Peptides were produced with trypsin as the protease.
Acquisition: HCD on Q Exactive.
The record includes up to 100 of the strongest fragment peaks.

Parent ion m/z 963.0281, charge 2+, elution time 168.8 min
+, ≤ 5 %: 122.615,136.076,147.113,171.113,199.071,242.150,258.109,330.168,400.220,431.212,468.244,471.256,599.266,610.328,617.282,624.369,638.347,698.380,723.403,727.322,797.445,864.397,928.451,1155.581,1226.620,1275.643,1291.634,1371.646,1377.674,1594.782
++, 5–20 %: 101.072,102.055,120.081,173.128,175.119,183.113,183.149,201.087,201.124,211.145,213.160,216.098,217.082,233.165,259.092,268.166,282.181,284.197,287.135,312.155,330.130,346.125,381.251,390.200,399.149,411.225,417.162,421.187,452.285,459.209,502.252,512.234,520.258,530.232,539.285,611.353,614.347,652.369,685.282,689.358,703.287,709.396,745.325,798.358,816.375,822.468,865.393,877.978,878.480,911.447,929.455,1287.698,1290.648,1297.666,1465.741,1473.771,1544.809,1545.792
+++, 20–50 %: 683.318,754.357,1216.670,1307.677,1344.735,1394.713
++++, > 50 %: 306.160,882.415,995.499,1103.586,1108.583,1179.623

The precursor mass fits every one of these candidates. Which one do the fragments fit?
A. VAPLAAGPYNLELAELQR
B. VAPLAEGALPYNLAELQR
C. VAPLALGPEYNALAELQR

Final answer: B, VAPLAEGALPYNLAELQR. Matched b and y ions by option: 8 for A, 15 for B and 9 for C.

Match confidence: 0.99
Peak labels:
immonium Q	101.07
immonium E	102.06
immonium Y	136.08
b2+	171.11
y1+	175.12
int(GAL)	242.15
int(AEG)	258.11
b3+	268.17
int(APL)	282.18
b4+	381.25
int(PLAE)	411.23
b5+	452.29
int(PLAEG)	468.24
int(PLAEGA)	539.29
b7+	638.35
b8+	709.40
b9+	822.47
y16++	877.98
y16++ isotope	878.48
y9+	1103.59
y10+	1216.67
y11+	1287.70
y12+	1344.74
y13+	1473.77
y14+	1544.81
Apparently also in the isolation window: LSEEASQALIQAYVDMR, charge 2, m/z 962.48; its peaks: b2+ 201.12, y2+ 306.16, b3+ 330.17, y3+ 421.19, b4+ 459.21, y4+ 520.26, b6+ 617.28, y5+ 683.32, y6+ 754.36, b8+ 816.38, y7+ 882.42, b9+ 929.46, y8+ 995.50, y9+ 1108.58, y10+ 1179.62, y11+ 1307.68, y12+ 1394.71, y13+ 1465.74, y14+ 1594.78